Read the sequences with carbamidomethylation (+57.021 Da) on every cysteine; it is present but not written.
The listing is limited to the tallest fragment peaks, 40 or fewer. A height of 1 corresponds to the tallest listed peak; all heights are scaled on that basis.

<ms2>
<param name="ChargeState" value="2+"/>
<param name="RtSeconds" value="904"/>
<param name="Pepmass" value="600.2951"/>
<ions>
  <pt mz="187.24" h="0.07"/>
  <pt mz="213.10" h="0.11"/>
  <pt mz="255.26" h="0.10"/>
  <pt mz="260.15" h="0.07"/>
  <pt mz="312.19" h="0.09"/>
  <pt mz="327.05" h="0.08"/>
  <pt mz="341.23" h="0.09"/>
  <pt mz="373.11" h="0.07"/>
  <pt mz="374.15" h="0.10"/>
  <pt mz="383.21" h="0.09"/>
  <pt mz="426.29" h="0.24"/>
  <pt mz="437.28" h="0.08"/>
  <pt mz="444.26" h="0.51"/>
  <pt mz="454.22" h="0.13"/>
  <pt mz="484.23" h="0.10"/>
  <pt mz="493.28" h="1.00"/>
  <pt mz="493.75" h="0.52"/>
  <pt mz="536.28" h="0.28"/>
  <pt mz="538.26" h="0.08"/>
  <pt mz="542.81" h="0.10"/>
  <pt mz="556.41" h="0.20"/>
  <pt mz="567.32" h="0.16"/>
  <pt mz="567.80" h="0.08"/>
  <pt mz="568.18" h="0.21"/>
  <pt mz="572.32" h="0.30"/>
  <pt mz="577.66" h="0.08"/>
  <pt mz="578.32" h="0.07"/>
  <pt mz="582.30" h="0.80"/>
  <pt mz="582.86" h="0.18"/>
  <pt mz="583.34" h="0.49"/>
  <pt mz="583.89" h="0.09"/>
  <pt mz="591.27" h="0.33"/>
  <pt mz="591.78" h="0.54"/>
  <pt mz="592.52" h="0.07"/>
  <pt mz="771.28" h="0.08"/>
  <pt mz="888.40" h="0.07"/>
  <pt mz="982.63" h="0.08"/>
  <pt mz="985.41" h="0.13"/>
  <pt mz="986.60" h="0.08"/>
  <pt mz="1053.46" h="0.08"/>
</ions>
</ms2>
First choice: DVPDADGKPSAK (0.90)
Modifications: none
Elemental formula: C50H82N14O20
Calculated monoisotopic mass: 1198.5830 Da
Intensity explained: 29%
Bond coverage: 5 of 11
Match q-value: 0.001
Protein: Uncharacterized protein (AB1Y20_002451, A0AB34JBQ4)
Protein positions: 58-69
Annotation: 187.24 a2; 312.19 b3; 484.23 y10-H2O²⁺; 493.28 y10²⁺; 542.81 y11²⁺; 591.78 parent-H2O²⁺; 888.40 y9; 982.63 b10; 985.41 y10; 986.60 y10+i; 1053.46 b11

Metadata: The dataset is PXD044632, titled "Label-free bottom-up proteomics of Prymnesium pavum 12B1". The sample analysed here came from Prymnesium parvum. Sample details: strain: 12B1; material: lyophilized cell pellet; extract: tryptic peptides (urea/SDS lysate). The proteins underwent trypsin digestion. MS2 spectra: CID, acquired on Orbitrap Fusion. Fragment masses are of low resolution, good to about 0.5 m/z.